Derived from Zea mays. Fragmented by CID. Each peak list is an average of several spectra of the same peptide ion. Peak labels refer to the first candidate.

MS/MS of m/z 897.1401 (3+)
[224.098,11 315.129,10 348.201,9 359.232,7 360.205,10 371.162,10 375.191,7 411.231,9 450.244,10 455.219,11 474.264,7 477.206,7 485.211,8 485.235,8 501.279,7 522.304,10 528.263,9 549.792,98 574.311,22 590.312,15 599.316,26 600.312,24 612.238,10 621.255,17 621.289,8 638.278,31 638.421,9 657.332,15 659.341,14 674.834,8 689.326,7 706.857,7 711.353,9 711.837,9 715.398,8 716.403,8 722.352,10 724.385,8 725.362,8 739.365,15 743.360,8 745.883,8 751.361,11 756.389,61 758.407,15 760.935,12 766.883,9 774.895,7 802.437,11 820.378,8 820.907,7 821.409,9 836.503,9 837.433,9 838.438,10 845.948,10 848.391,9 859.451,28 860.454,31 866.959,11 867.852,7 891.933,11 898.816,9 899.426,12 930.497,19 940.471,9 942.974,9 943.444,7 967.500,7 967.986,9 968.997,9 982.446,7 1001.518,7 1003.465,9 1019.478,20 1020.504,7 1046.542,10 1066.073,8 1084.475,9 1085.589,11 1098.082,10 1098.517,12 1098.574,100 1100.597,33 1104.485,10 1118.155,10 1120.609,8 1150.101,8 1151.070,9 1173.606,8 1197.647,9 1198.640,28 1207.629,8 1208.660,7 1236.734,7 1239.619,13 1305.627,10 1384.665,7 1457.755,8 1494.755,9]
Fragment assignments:
mz,ion
359.232,y3
474.264,y4
715.398,y7
802.437,y8
859.451,y9
930.497,y10
1001.518,y11
501.279,y11++
1098.574,y12
549.792,y12++
1197.647,y13
599.316,y13++
967.500,y22++
375.191,b3
600.312,b5
657.332,b6
756.389,b7
940.471,b9
1239.619,b13
590.312,y13-H2O++
838.438,y19-NH3++
866.959,y20-NH3++
1100.597,y25-H2O++
455.219,b4-NH3
739.365,b7-NH3
967.986,y22++ isotope
Peptide call: NLFPQGVPSGGANPGVVPAAGSGALDALR
Conf.: 99%
Modified residues: none; Monoisotopic mass: 2688.3984 Da; Share of listed intensity explained: 43%; Backbone bonds with an ion: 15 of 28